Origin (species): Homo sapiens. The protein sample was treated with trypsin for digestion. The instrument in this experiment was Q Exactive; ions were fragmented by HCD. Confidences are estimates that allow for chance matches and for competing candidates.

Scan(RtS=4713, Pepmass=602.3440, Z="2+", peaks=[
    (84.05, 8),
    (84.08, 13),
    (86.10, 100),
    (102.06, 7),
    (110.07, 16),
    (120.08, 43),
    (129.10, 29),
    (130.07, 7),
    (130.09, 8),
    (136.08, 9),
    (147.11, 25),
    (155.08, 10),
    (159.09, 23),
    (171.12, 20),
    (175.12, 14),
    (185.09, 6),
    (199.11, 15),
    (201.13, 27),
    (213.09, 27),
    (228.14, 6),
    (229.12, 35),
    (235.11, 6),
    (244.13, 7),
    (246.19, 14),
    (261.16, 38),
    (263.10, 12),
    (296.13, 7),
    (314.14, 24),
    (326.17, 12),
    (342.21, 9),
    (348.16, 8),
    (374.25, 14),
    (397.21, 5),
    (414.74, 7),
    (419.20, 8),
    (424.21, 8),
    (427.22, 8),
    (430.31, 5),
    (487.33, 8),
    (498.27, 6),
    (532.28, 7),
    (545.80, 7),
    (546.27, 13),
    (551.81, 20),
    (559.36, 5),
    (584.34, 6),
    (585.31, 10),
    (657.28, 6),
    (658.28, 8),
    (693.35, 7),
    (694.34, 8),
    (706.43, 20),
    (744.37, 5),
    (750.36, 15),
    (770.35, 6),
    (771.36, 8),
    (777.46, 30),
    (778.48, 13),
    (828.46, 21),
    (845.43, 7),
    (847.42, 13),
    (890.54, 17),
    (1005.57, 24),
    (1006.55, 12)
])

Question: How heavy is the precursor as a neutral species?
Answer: (m/z − 1.00728) × 2 = 1202.673 Da.

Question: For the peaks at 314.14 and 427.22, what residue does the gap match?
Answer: That is a gap of 113.08, so it matches leucine or isoleucine (L/I) (residue mass 113.08).

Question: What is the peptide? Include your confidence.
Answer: TPDLAFEAIVK
How sure: 99%
Close rivals: none

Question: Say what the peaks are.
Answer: 84.05 -> E-H2O immonium | 84.08 -> K-NH3 immonium | 86.10 -> L/I immonium | 102.06 -> E immonium | 120.08 -> F immonium | 129.10 -> y1-H2O | 130.09 -> y1-NH3 | 147.11 -> y1 | 171.12 -> a2 | 199.11 -> b2 | 246.19 -> y2 | 296.13 -> b3-H2O | 314.14 -> b3 | 326.17 -> internal PDL | 348.16 -> internal AFE | 397.21 -> internal PDLA | 427.22 -> b4 | 430.31 -> y4 | 551.81 -> y10²⁺ | 559.36 -> y5 | 706.43 -> y6 | 777.46 -> y7 | 845.43 -> b8 | 890.54 -> y8 | 1005.57 -> y9

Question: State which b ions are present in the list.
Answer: b2, b3, b4 and b8.

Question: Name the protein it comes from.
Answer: Dynamin-2 (DNM2, P50570), residues 404 to 414.

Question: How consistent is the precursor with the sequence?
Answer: From the calculated m/z, 602.3346, an error of +15.6 ppm follows.

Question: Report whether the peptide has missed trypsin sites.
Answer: None were missed.